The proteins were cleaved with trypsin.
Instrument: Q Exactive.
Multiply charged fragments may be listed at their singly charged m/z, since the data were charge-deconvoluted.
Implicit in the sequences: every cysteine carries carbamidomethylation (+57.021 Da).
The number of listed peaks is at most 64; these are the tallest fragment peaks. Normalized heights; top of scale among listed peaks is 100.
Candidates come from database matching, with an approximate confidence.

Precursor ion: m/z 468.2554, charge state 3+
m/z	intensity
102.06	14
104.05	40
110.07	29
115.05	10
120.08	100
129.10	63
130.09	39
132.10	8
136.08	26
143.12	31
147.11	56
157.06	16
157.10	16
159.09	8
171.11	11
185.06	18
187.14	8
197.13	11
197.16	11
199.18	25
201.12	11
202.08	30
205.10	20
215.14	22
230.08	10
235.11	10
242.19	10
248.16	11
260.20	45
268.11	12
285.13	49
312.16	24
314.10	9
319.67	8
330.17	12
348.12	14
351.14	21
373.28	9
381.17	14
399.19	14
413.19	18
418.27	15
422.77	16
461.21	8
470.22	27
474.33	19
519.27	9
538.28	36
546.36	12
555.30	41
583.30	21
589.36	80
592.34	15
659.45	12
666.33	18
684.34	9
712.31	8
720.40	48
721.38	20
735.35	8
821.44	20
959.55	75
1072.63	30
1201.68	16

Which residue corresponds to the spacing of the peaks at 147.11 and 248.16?
Between the peaks lies a gap of 101.05, matching threonine (T), for which the residue mass is 101.05.

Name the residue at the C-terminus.
K (lysine).

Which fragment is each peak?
{"y1": 147.11, "y2": 248.16, "y4": 418.27, "y5": 546.36, "y6": 659.45, "y8^2+": 422.77, "y9": 959.55, "y10": 1072.63, "y11": 1201.68, "b2": 202.08, "y1-H2O": 129.10, "y1-NH3": 130.09, "y4-NH3^2+": 201.12, "y11-H2O^2+": 592.34, "b2-NH3": 185.06, "b3-NH3": 314.10, "immonium E": 102.06}

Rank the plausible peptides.
SNEIDNALKGLTK
Probability correct: 99%